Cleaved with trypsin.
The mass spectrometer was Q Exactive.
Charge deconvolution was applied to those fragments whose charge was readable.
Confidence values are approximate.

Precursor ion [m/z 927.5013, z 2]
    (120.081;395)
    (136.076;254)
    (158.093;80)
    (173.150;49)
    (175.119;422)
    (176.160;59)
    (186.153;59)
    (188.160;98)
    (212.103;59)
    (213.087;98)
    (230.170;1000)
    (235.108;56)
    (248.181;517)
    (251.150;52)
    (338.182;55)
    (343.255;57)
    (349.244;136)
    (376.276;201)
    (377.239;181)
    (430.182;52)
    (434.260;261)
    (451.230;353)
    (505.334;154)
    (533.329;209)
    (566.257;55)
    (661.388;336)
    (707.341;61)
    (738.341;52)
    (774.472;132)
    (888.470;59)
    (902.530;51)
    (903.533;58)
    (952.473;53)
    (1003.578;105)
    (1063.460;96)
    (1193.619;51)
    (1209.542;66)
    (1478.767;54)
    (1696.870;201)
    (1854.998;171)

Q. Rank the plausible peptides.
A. [+229.1629]-FGVQLQTIATDFER - very high

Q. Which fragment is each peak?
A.
175.119 y1
451.230 y3
566.257 y4
738.341 y6
952.473 y8
1193.619 y10
377.239 b1
434.260 b2
533.329 b3
661.388 b4
774.472 b5
902.530 b6
1003.578 b7
158.093 y1-NH3
349.244 a1
505.334 a3
120.081 imm. F
230.170 intact tag
903.533 b6 13C

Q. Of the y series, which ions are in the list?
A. y1, y3, y4, y6, y8 and y10.

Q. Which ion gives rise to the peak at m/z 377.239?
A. The peak at m/z 377.239 belongs to b1, i.e. the first residue (F), charge 1+.

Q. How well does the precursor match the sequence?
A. The theoretical m/z is 927.5016, which gives an error of -0.3 ppm.